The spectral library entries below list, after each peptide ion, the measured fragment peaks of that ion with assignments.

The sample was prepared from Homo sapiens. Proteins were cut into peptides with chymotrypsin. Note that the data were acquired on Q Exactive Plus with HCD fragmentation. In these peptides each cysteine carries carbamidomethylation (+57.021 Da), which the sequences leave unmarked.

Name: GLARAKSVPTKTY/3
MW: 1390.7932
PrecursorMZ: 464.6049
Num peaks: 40
102.055 16
110.072 22
129.102 100
136.076 44 Imm-Y
141.102 10
143.118 55 a(2)
158.060 33
159.113 23
165.055 26
171.113 19 b(2)
178.053 10
182.081 43 y(1)
199.108 10 internal-PT
210.025 18
216.134 10 internal-KS
230.150 17 internal-TK
240.134 10
305.166 55 y(5)++
324.701 22
327.202 32 internal-PTK
333.706 14 b(7)-H2O++
342.711 17 b(7)++
369.243 9
378.248 54
392.245 20 b(8)++
411.223 13 y(3)
427.278 17 internal-ARAK
428.249 18 internal-PTKT
459.232 16
597.385 35 b(6)
597.807 10
609.325 63 y(5)
613.379 13
632.814 10
666.405 10 b(7)-H2O
684.418 14 b(7)
708.370 23
755.490 15 a(8)
783.484 19 b(8)
920.445 17
Probability correct: 99%

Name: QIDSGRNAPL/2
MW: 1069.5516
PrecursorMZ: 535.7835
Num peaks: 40
101.071 3 a(1)
102.055 4
110.071 6
120.081 3
129.066 5
129.102 29
136.076 11
165.055 5
167.019 100
169.015 8
182.081 10
196.144 16
197.128 15
210.025 8
214.155 16 a(2)
224.139 4 b(2)-H2O
225.123 4 b(2)-NH3
229.154 33 y(2)
240.134 11
290.149 3
294.181 6
299.061 6
339.166 3 b(3)-H2O
412.704 4 b(8)-H2O++
413.198 4 b(8)-NH3++
470.233 3 b(9)++
518.265 3
526.777 33 precursor-H2O++
545.305 3
601.265 3
627.359 6 y(6)
675.345 6
692.372 61
714.388 12 y(7)
754.348 8 b(7)-NH3
797.389 9
825.384 16 b(8)-NH3
829.414 35 y(8)
842.409 3 b(8)
942.499 3 y(9)
Probability correct: 99%

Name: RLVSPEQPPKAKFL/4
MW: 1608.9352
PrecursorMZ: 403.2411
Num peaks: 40
101.071 15 Imm-Q
102.055 21 Imm-E
110.071 19
120.081 100 Imm-F
129.066 9
129.102 72
132.102 32 y(1)
136.076 20
157.109 9
166.086 21
182.081 10
186.123 10
199.107 21 internal-PE-CO
201.123 11
209.644 15
226.153 10 internal-PK
227.102 29 internal-PE
240.097 9
242.198 16 a(2)
254.173 9
270.192 52 b(2)
276.171 9 internal-KF
279.134 42
279.170 15 y(2)
327.203 12
341.265 41 a(3)
355.161 23 internal-PEQ
356.229 27
369.261 87 b(3)
385.077 11
385.557 25 y(10)+++
400.755 13 y(7)++
428.297 11 a(4)
456.292 26 b(4)
522.345 12
563.313 9
577.830 12 y(10)++
656.304 9
703.461 11
800.502 44 y(7)
Probability correct: 99%